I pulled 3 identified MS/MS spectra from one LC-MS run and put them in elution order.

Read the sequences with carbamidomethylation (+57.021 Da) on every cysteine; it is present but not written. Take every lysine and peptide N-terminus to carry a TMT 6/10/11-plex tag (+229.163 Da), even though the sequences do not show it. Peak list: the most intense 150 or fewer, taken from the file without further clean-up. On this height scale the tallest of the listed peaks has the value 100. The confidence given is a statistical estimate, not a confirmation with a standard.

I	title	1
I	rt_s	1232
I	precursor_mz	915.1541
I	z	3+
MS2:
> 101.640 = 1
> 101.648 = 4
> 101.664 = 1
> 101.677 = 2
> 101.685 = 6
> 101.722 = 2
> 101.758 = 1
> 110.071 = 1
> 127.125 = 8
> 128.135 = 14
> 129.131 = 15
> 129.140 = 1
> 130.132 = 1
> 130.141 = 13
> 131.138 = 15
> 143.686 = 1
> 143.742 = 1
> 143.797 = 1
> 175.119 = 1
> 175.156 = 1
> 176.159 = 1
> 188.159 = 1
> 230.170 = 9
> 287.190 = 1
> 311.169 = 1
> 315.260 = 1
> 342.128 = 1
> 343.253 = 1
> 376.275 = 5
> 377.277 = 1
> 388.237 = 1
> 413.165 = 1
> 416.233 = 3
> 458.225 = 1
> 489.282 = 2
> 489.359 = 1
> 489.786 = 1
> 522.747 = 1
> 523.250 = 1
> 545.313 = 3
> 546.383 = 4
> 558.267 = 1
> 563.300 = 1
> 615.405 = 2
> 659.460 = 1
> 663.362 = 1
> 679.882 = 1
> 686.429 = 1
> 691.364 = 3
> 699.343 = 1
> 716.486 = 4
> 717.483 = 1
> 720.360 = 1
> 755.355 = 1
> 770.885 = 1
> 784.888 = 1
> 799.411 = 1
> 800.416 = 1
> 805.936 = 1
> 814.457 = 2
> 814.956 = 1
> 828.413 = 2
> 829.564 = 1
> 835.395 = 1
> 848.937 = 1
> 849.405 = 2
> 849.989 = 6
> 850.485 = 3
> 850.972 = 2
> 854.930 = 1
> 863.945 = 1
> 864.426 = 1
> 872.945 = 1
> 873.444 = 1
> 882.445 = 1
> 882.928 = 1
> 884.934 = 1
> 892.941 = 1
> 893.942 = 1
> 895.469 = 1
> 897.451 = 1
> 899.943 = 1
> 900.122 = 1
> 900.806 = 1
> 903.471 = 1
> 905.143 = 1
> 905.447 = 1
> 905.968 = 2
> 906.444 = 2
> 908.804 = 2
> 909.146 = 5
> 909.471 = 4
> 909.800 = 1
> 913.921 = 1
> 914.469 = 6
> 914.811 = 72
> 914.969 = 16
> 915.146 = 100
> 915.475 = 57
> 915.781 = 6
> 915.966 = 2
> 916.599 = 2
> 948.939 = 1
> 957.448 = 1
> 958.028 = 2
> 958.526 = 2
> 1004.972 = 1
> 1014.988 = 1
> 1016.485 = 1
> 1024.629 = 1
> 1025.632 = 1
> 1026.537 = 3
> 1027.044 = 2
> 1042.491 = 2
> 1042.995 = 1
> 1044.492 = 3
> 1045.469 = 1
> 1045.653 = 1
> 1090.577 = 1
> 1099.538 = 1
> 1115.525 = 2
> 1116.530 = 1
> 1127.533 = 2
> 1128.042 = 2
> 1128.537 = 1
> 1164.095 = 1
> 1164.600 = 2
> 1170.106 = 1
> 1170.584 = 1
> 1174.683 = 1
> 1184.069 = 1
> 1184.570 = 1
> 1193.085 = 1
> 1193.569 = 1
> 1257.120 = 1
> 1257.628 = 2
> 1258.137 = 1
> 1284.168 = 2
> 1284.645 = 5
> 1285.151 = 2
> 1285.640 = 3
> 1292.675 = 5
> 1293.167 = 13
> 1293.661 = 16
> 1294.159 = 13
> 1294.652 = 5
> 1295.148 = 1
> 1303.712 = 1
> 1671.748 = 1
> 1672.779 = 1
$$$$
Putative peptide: GEFQHSEAPAREEESLGLGLK with an M+1 precursor (confident)
Elemental formula: C114[13C]8H194N30[15N]2O39
Cleavages seen: 17 of 20
Ions assigned: imm. H (110.071); tag reporter (127.125); tag reporter (128.135); tag reporter (129.131); tag reporter (129.140); tag reporter (130.132); tag reporter (130.141); tag reporter (131.138); whole tag (230.170); b1 (287.190); y1 (376.275); y1 isotope (377.277); a2 (388.237); b2 (416.233); b6^2 (458.225); y2 (489.359); b7^2 (522.747); b7^2 isotope (523.250); y3 (546.383); b8^2 (558.267); b3 (563.300); y4 (659.460); a4 (663.362); b4 (691.364); y5 (716.486); y5 isotope (717.483); b11^2 (720.360); b12^2 (784.888); y13-NH3^2 (805.936); y13^2 (814.457); y13^2 isotope (814.956); b5 (828.413); y6 (829.564); b13^2 (849.405); y14^2 (849.989); y14^2 isotope (850.485); b6-H2O (897.451); precursor-H2O^3 (908.804); precursor-NH3^3 (909.146); precursor^3 (914.811); precursor^3 isotope (915.146); precursor^3 2nd isotope (915.475); b15-NH3^2 (948.939); b15^2 (957.448); y16^2 (958.028); y16^2 isotope (958.526); b16-H2O^2 (1004.972); y17^2 (1026.537); y17^2 isotope (1027.044); b17^2 (1042.491); b17^2 isotope (1042.995); b7 (1044.492); y8 (1045.653); y18^2 (1090.577); b8 (1115.525); b8 isotope (1116.530); b19^2 (1127.533); b19^2 isotope (1128.042); b19^2 2nd isotope (1128.537); y19^2 (1164.095); y19^2 isotope (1164.600); y9 (1174.683); b20^2 (1184.069); b20^2 isotope (1184.570); y10 (1303.712)

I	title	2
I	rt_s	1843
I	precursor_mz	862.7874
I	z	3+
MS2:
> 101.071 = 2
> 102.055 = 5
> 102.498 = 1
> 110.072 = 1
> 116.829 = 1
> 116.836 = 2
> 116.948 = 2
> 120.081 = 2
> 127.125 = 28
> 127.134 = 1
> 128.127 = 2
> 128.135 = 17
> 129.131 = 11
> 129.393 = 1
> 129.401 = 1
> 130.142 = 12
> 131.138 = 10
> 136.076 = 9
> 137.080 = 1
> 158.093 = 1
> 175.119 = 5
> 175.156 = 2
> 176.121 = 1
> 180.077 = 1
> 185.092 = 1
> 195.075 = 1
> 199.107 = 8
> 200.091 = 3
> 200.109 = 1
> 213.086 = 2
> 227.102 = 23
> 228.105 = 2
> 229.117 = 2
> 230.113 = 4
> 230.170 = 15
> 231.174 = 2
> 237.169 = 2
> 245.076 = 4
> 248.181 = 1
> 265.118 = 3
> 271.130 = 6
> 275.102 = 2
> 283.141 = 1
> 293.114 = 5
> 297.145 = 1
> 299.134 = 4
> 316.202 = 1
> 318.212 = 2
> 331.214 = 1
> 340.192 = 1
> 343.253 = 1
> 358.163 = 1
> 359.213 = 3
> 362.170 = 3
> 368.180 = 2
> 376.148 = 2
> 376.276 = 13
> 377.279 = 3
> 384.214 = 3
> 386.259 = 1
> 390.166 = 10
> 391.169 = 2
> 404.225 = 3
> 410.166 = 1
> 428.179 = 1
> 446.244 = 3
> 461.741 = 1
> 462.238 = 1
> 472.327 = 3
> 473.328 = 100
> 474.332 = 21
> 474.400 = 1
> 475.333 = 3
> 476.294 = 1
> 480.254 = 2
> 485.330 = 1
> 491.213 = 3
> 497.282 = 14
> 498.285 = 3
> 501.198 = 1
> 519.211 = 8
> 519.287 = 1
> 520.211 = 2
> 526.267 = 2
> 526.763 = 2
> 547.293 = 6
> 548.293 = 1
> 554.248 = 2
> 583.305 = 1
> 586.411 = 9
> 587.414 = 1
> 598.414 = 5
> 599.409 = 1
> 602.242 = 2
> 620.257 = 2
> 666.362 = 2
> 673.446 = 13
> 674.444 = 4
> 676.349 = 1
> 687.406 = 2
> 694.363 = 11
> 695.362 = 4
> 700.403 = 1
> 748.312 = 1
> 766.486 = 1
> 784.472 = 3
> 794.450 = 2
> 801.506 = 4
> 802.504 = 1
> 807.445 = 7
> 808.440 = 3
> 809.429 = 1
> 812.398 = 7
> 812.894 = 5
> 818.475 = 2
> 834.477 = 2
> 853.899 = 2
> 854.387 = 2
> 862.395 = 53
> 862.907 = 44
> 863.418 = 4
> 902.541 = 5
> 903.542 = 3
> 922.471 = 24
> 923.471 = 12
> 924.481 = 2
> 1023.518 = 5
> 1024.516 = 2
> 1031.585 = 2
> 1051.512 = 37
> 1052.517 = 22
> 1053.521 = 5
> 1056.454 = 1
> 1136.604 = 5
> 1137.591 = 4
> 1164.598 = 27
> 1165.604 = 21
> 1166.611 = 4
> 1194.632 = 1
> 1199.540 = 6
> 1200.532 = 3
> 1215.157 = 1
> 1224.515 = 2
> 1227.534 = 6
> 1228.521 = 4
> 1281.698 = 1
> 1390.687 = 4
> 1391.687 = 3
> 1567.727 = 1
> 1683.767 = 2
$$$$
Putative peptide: ESTFLDELPEYETQSLPK with an M+2 precursor (confident)
Elemental formula: C111[13C]8H184N22[15N]2O39
Cleavages seen: 16 of 17
From protein: Microtubule associated protein 1A (MAP1A, A0A8V0X6D0)
Location: 1779-1796
Ions assigned: imm. Q (101.071); imm. E (102.055); imm. F (120.081); tag reporter (127.125); tag reporter (127.134); tag reporter (128.127); tag reporter (128.135); tag reporter (129.131); tag reporter (130.142); tag reporter (131.138); imm. Y (136.076); imm. Y isotope (137.080); internal PE-CO (199.107); internal PE-CO isotope (200.109); internal PE (227.102); internal PE isotope (228.105); internal LD (229.117); internal TQ (230.113); whole tag (230.170); whole tag isotope (231.174); y2^2 (237.169); internal DE (245.076); internal EY-CO (265.118); internal EY-H2O (275.102); internal EY (293.114); a1 (331.214); internal LDE (358.163); b1 (359.213); y1 (376.276); y1 isotope (377.279); internal PEY (390.166); internal PEY isotope (391.169); b2 (446.244); y2 (473.328); y2 isotope (474.332); y2 2nd isotope (475.333); internal PEYE (519.211); internal PEYE isotope (520.211); b3 (547.293); b3 isotope (548.293); y3 (586.411); y3 isotope (587.414); internal PEYET (620.257); a4 (666.362); y4 (673.446); y4 isotope (674.444); b4-H2O (676.349); b4 (694.363); b4 isotope (695.362); internal PEYETQ (748.312); y5-NH3 (784.472); y5 (801.506); y5 isotope (802.504); b5 (807.445); y6 (902.541); y6 isotope (903.542); b6 (922.471); b6 isotope (923.471); b6 2nd isotope (924.481); a7 (1023.518); a7 isotope (1024.516); y7 (1031.585); b7 (1051.512); b7 isotope (1052.517); b7 2nd isotope (1053.521); a8 (1136.604); b8 (1164.598); b8 isotope (1165.604); b8 2nd isotope (1166.611); b10 (1390.687); b10 isotope (1391.687)

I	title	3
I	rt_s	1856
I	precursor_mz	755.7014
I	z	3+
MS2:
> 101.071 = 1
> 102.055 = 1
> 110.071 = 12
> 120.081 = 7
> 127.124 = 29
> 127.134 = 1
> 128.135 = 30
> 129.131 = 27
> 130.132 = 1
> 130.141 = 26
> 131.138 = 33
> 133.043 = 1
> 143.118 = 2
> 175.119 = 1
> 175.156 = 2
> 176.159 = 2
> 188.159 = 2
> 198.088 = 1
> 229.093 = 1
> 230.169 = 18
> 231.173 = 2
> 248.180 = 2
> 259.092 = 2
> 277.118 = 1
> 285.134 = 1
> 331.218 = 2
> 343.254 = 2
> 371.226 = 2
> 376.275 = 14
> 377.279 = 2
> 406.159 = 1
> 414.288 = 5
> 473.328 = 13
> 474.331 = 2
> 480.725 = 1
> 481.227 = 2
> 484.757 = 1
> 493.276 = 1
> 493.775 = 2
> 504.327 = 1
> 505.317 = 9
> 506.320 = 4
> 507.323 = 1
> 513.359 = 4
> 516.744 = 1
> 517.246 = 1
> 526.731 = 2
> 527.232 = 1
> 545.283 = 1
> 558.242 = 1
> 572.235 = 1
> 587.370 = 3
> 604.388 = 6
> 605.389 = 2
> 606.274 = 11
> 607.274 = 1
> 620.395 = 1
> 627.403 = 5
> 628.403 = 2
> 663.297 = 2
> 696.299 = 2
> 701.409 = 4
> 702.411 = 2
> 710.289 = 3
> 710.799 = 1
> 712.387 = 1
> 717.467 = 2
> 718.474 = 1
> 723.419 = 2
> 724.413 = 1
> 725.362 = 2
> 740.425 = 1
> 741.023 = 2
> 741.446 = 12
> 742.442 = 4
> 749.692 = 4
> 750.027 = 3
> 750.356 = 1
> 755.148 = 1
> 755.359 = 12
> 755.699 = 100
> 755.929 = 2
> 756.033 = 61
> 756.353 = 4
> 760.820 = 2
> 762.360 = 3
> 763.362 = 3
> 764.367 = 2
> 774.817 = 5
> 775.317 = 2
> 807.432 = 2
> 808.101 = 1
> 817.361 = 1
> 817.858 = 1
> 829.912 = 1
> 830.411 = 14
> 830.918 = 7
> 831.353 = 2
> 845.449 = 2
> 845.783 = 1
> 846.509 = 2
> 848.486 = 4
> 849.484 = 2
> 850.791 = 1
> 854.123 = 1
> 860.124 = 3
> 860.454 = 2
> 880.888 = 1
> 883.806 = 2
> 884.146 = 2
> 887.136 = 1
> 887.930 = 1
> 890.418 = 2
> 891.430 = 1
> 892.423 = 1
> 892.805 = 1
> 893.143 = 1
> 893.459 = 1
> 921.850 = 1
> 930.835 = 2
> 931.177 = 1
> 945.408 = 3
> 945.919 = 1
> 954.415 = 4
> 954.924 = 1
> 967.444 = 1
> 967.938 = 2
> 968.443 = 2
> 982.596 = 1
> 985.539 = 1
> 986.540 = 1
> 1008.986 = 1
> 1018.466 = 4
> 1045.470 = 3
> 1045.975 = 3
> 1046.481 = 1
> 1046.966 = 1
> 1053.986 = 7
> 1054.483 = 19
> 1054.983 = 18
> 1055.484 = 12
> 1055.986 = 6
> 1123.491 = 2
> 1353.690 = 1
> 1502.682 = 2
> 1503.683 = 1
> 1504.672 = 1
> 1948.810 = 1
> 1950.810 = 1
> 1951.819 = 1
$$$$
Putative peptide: TCDGVQCAFEELVEK + a sodium ion in place of a proton (+21.982 Da) (site open) (probable)
From protein: Ras-related protein Rab-18 (RAB18, Q5ZLG1)
Location: 154-168
Ions assigned: imm. Q (101.071); imm. E (102.055); imm. F (120.081); tag reporter (127.124); tag reporter (127.134); tag reporter (128.135); tag reporter (129.131); tag reporter (130.132); tag reporter (130.141); tag reporter (131.138); imm. C(cam) (133.043); whole tag (230.169); whole tag isotope (231.173); b1 (331.218); y1 (376.275); y1 isotope (377.279); y2 (505.317); y2 isotope (506.320); y2 2nd isotope (507.323); y3-NH3 (587.370); y3 (604.388); y3 isotope (605.389); b3 (606.274); b3 isotope (607.274); b4 (663.297); y4 (717.467); y4 isotope (718.474); precursor-H2O^3 (749.692); precursor-H2O^3 isotope (750.027); precursor-H2O^3 2nd isotope (750.356); precursor^3 (755.699); precursor^3 isotope (756.033); b5 (762.360); y12^2 (830.411); y12^2 isotope (830.918); y5 (846.509); y13^2 (887.930); b6 (890.418); y14^2 (967.938); y14^2 isotope (968.443)

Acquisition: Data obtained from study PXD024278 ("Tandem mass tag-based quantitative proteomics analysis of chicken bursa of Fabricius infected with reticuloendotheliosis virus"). The sample is from Gallus gallus. Bursa ground in liquid nitrogen, TCA/acetone precipitation, SDS lysis, trypsin digestion, TMT labelling and pooling, high-pH reversed-phase fractionation into 6 fractions; nanoLC (EASY-nLC 1000) Q Exactive Plus DDA. Sample conditions: strain: specific-pathogen-free chicken; material: bursa of Fabricius; fraction: 5. Digestion was done with trypsin. Data were collected with HCD fragmentation on Q Exactive Plus.